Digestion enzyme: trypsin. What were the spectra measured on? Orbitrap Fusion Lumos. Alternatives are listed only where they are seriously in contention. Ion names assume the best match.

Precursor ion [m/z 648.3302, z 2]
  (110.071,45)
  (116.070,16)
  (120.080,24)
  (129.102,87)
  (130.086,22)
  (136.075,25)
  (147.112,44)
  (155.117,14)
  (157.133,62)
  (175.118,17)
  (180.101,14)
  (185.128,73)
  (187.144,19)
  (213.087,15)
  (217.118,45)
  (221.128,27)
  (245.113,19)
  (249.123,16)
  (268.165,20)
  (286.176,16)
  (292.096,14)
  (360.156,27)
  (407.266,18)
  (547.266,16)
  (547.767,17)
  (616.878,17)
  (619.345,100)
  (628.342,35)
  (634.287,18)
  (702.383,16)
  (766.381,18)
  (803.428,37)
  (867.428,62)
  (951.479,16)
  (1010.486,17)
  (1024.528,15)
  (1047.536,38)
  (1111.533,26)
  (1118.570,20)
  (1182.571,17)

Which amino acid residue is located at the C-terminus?
Lysine [K].

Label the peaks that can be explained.
147.112 [y_1 +K] | 407.266 [y_3 +FI] | 619.345 [y_5 +PD] | 766.381 [y_6 +M(+15.99)] | 867.428 [y_7 +T] | 1010.486 [y_8 +E(+14.02)] | 1111.533 [y_9 +T] | 1182.571 [y_10 +A] | 185.128 [b_2 +IA] | 286.176 [b_3 +T] | 129.102 [y_1-H2O] | 130.086 [y_1-NH3] | 702.383 [y_6-CH4SO] | 803.428 [y_7-CH4SO] | 1047.536 [y_9-CH4SO] | 547.266 [y_9-H2O 2+] | 1118.570 [y_10-CH4SO] | 268.165 [b_3-H2O] | 157.133 [a_2] | 213.087 [int(PD)] | 217.118 [int(TE(+14.02)-CO)] | 245.113 [int(TE(+14.02))] | 360.156 [int(PDF)] | 120.080 [imm F] | 547.767 [y_9-H2O 2+ isotope]

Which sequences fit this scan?
IATE(+14.02)TM(+15.99)PDFIK
How sure: 90%
Could also be: none close